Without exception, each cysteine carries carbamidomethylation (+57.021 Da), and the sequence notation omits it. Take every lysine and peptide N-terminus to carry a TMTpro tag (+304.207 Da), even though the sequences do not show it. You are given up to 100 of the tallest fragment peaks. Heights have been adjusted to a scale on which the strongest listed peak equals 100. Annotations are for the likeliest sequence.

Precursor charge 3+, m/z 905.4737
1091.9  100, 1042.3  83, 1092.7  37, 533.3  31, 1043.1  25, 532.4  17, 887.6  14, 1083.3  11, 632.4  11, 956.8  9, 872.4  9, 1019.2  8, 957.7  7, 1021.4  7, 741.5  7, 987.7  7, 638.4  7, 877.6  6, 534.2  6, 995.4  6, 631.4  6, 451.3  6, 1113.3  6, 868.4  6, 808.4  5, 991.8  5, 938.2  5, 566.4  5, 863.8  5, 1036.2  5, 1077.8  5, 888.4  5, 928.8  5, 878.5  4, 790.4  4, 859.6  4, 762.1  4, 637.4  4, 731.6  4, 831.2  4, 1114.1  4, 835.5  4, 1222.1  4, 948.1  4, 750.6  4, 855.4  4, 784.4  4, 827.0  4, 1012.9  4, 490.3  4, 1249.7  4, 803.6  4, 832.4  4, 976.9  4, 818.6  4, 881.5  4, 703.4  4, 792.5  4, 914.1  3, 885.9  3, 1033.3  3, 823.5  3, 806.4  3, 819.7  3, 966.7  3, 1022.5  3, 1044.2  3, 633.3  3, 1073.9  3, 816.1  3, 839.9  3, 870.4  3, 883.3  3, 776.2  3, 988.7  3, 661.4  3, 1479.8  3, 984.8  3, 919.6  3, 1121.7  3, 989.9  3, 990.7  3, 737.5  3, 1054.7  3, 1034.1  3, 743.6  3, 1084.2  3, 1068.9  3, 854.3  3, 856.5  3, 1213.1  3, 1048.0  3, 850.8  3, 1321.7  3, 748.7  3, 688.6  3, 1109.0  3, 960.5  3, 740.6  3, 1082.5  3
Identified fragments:
532.4: y4
631.4: y5
808.4: b5
859.6: y7
960.5: y8
1042.3: b16^2
1083.3: b17-18^2
1091.9: b17^2
1249.7: b9
1479.8: b11
Proposed sequence: FDGALNVDLTEFQTN[Deamidated]LVPYPR
Reliability: 0.35
Observed mass: 2713.399 Da

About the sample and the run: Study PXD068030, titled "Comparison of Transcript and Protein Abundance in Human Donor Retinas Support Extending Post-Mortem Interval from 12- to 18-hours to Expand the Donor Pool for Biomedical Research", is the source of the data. The origin of the sample is Homo sapiens. Cleaved with trypsin. Run on Orbitrap Eclipse, fragmented with CID. MS2 resolution: low (0.5 m/z tolerance).